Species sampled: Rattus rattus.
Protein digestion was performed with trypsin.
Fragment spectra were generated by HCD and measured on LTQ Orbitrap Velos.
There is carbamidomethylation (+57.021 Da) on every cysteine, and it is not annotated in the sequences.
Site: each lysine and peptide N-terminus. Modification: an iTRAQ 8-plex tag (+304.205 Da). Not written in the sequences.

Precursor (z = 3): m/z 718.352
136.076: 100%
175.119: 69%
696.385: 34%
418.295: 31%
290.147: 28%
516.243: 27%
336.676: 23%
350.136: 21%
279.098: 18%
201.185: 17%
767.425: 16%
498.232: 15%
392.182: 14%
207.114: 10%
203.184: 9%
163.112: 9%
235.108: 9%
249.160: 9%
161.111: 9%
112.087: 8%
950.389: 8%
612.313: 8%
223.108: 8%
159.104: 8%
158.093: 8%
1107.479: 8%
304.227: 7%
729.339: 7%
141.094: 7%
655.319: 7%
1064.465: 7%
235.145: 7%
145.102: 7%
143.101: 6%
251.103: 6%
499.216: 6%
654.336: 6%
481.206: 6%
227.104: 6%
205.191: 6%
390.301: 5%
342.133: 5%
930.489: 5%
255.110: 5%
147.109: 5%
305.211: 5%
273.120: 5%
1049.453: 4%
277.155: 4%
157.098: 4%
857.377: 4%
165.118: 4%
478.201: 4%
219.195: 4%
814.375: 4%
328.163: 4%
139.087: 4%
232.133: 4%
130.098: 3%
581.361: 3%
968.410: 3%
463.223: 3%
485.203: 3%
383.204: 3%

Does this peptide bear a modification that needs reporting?
No modification to report.

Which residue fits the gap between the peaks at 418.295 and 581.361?
The gap is 163.066, which matches tyrosine (Y), residue mass 163.063.

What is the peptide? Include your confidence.
  LYDAYVSYSDRPEDR (confident)

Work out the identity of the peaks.
175.119: y1 +R, 290.147: y2 +D, 516.243: y4 +PE, 336.676: y5(2+) +R, 729.339: y12(2+), 418.295: b1 +L, 581.361: b2 +Y, 696.385: b3 +D, 767.425: b4 +A, 930.489: b5 +Y, 158.093: y1-NH3, 273.120: y2-NH3, 498.232: y4-H2O, 499.216: y4-NH3, 654.336: y5-H2O, 655.319: y5-NH3, 328.163: y5-NH3(2+), 857.377: y7-NH3, 1107.479: y9-NH3, 390.301: a1, 207.114: internal AY-CO, 223.108: internal SY-CO, 227.104: internal PE, 235.108: internal AY, 251.103: internal SY, 279.098: internal YD, 342.133: internal PED, 350.136: internal YDA, 383.204: internal RPE, 112.087: R-NH3 immonium, 136.076: Y immonium, 305.211: intact tag

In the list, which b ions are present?
b1, b2, b3, b4 and b5.

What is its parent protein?
Single Ig IL-1-related receptor (Sigirr, Q4V892, Rattus norvegicus), residues 163 to 177 (other genes whose proteins hold it: 1).

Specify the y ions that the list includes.
y1, y2, y4, y5 and y12.

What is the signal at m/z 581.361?
m/z 581.361 = b2; the first 2 residues (LY), charge 1+.